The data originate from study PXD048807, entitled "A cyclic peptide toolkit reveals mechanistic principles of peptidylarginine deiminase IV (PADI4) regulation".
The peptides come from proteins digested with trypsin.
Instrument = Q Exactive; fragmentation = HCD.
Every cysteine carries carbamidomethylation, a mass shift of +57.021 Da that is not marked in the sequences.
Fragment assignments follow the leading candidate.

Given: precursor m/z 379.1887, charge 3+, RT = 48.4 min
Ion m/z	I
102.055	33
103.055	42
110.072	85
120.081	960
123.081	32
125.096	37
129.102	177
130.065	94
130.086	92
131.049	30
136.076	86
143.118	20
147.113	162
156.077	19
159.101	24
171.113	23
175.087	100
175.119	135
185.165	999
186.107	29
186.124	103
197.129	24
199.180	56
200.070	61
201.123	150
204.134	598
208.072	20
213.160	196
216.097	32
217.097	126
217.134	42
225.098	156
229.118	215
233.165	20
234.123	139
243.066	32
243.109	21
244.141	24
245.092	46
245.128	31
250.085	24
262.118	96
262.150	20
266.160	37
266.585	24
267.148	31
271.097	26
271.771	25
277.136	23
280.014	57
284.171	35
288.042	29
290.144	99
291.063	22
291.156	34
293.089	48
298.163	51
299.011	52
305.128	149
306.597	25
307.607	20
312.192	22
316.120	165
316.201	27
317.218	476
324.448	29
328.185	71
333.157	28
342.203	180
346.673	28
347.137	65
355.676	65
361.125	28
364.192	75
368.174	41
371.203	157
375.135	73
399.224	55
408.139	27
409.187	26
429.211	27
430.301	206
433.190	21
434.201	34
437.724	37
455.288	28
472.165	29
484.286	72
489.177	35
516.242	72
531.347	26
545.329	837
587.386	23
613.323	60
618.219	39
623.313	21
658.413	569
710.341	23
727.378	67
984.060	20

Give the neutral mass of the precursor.
1134.544 Da, calculated as (m/z − 1.00728) × 3.

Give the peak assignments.
y1+ 147.11; y2+ 284.17; y3+ 371.20; y3++ 186.11; y4+ 484.29; y5+ 613.32; y6+ 727.38; y6++ 364.19; y7++ 437.72; b2+ 262.12; b3+ 409.19; y1-H2O+ 129.10; y1-NH3+ 130.09; y2-H2O+ 266.16; y2-NH3+ 267.15; y5-H2O++ 298.16; y6-NH3+ 710.34; y6-NH3++ 355.68; y7-NH3++ 429.21; b2-NH3+ 245.09; a2+ 234.12; immonium E 102.06; immonium H 110.07; immonium F 120.08

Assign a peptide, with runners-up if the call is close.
{"NFFNELSHK": "99%"}
Probable co-eluting peptide: VLDILGK (2+), giving y2+ 204.13; b2+ 213.16; y3+ 317.22; b3+ 328.19; y4+ 430.30; y5+ 545.33; y6+ 658.41